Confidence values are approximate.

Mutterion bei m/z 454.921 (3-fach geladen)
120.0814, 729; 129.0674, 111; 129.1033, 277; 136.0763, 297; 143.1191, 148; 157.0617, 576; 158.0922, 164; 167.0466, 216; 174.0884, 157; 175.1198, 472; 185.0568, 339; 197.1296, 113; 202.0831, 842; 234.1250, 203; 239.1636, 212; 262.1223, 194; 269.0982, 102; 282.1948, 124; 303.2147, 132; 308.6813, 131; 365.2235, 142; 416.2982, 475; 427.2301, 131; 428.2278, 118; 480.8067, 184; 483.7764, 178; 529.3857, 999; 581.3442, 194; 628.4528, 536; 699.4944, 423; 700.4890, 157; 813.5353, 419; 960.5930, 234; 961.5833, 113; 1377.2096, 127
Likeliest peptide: SNSNFNAVILKR (secure, 99%)
Modified residues: none
Theoretical neutral mass: 1361.7415 Da
Backbone bonds with an ion: 9 of 11
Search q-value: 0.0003
Stretches of unproven order: S1-N2, S3-N4
Annotated peaks: Imm-F at 120.0814, y1-17 at 158.0922, a2 at 174.0884, y1 at 175.1198, b2-17 at 185.0568, b2 at 202.0831, internal NF-28 at 234.1250, internal NF at 262.1223, y2 at 303.2147, y3 at 416.2982, y8^2 at 480.8067, y4 at 529.3857, y10^2 at 581.3442, y5 at 628.4528, y6 at 699.4944, y7 at 813.5353, y8 at 960.5930

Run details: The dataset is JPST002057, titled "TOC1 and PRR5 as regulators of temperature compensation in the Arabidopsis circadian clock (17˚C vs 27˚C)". The sample was prepared from Arabidopsis thaliana. Enzyme used for proteolysis: trypsin. The instrument was Orbitrap Exploris 480, and the fragmentation method was HCD.